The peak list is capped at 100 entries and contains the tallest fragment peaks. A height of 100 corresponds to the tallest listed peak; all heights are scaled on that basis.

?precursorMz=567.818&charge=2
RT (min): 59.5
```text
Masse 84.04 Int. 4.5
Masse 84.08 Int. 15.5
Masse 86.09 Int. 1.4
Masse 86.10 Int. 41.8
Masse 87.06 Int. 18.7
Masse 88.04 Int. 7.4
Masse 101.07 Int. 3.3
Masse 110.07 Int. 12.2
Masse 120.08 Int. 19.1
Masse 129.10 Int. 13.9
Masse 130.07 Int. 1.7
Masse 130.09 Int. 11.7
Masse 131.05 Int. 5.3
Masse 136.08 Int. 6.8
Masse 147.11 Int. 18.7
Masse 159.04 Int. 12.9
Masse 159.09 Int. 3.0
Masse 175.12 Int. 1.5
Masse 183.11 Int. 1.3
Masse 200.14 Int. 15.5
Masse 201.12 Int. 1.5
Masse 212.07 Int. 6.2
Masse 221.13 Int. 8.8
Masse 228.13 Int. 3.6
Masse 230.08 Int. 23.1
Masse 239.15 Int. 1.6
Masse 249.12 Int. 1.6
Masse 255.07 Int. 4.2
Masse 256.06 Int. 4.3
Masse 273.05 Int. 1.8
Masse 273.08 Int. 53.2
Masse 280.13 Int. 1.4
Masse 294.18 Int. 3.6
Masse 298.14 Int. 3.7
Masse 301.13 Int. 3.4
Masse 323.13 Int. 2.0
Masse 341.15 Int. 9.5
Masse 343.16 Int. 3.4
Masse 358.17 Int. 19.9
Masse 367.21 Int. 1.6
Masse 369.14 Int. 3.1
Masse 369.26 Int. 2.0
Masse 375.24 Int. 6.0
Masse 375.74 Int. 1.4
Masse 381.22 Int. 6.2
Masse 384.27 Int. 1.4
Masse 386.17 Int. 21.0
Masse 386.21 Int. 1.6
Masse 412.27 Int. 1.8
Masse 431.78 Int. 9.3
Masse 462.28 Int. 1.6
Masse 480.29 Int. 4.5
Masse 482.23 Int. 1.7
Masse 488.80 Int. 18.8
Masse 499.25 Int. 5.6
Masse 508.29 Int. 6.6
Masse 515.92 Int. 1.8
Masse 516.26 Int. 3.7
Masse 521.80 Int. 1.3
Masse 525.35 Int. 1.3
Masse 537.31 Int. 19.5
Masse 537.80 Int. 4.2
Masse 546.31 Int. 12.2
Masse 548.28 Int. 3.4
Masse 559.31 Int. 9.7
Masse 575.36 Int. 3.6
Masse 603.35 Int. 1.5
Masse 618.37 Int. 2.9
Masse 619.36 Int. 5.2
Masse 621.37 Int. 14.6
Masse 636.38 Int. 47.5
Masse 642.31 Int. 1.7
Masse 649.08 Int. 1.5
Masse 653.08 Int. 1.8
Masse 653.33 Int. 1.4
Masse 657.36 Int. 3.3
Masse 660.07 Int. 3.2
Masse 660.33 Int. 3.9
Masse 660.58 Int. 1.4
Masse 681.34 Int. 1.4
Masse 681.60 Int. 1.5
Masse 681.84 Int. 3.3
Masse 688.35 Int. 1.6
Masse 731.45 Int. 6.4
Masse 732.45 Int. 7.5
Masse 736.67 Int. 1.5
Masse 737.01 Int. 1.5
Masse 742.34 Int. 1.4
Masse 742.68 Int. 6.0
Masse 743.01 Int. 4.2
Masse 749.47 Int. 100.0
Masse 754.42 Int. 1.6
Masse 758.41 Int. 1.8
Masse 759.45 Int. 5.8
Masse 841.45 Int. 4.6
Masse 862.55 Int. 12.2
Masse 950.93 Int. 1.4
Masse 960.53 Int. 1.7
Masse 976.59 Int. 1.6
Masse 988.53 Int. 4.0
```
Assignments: {"Imm-K-NH3": 84.08, "Imm-L/I": 86.10, "Imm-N": 87.06, "Imm-D": 88.04, "Imm-F": 120.08, "y1-H2O": 129.10, "y1-NH3": 130.09, "a1": 131.05, "y1": 147.11, "b1": 159.04, "internal NI-CO": 200.14, "internal NI": 228.13, "b2-H2O": 255.07, "b2-NH3": 256.06, "b2": 273.08, "y2": 294.18, "a3": 358.17, "b3-NH3": 369.14, "internal LVR": 369.26, "y6^2": 375.24, "y3": 381.22, "b3": 386.17, "y7^2": 431.78, "y8-NH3^2": 480.29, "b4-NH3": 482.23, "y8^2": 488.80, "b4": 499.25, "y4": 537.31, "precursor-NH3^2": 559.31, "y5-H2O": 618.37, "y5-NH3": 619.36, "y5": 636.38, "y6-H2O": 731.45, "y6-NH3": 732.45, "y6": 749.47, "b6": 754.42, "b7": 841.45, "y7": 862.55, "a8": 960.53, "y8": 976.59, "b8": 988.53}
ID: [+43.0058]-DNILVRSFK (99%)
Molecular formula: C50H83N15O15
Protein match: AT-rich interactive domain-containing protein 4B (ARID4B, Q4LE39)
Taxon: Homo sapiens
Measured neutral mass: 1133.621 Da
Order taken from the database: none

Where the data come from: Species of origin: Homo sapiens. Cleavage enzyme: trypsin. How were the ions fragmented? By HCD.